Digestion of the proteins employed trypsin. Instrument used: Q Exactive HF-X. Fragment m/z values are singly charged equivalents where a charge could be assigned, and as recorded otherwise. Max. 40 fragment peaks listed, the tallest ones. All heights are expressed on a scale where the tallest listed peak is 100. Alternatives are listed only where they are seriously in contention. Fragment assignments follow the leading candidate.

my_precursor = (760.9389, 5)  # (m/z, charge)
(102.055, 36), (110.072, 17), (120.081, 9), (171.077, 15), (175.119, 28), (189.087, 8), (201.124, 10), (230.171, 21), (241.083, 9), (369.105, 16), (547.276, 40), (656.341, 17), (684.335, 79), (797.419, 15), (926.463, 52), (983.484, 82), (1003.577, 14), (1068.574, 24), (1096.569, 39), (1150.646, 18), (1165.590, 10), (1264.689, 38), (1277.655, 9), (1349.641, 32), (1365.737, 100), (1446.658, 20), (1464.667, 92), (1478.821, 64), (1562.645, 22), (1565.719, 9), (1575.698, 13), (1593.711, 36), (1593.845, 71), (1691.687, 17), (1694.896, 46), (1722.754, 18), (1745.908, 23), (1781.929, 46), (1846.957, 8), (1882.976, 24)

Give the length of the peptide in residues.
28 amino acid residues.

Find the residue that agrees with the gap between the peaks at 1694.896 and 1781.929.
It works out to 87.033, which fits serine (S) (residue mass 87.032).

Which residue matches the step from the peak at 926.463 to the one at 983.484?
The spacing of 57.021 matches glycine (G), whose residue mass is 57.021.

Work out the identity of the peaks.
- imm E, 102.055
- imm H, 110.072
- imm F, 120.081
- int. TS-H2O, 171.077
- y1+, 175.119
- int. TS, 189.087
- whole tag, 230.171
- b3+, 547.276
- a4+, 656.341
- b4+, 684.335
- b5+, 797.419
- b6+, 926.463
- b7+, 983.484
- y6+, 1003.577
- a8+, 1068.574
- b8+, 1096.569
- y7+, 1150.646
- b9-H3PO4+, 1165.590
- y8+, 1264.689
- y9+, 1365.737
- y10+, 1478.821
- b12-H3PO4+, 1562.645
- y11+, 1593.845
- b13-H3PO4+, 1691.687
- y12+, 1694.896
- y13+, 1781.929
- y14+, 1882.976

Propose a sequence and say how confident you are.
  [+229.1629]-MADHLEGLS[+79.9663]S[+79.9663]DDEETSTDITNFNLEK[+229.1629]DR (prob. 98%)

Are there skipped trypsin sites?
The number of missed sites is 1: after K26.

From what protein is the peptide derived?
PAX3- and PAX7-binding protein 1 (PAXBP1, Q9Y5B6), residues 549 to 576.

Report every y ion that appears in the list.
y1, y6, y7, y8, y9, y10, y11, y12, y13 and y14.